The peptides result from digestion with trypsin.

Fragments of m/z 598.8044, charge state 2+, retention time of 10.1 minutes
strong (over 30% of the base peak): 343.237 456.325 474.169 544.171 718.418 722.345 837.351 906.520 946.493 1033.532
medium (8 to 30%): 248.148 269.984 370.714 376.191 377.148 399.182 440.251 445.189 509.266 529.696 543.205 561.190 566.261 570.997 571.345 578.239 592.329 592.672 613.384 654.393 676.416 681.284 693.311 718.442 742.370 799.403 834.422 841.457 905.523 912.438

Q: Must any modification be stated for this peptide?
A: None.

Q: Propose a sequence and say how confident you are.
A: YSNNFDIPVK
Confidence in the match: 0.99
Other possibilities: -

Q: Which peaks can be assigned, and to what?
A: 343.237 y3 | 456.325 y4 | 571.345 y5 | 718.418 y6 | 946.493 y8 | 1033.532 y9 | 837.351 b7-NH3 | 377.148 int(NFD)

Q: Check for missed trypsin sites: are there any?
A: No.

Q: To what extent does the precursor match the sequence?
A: m/z (calc) = 598.8009; error = +5.8 ppm.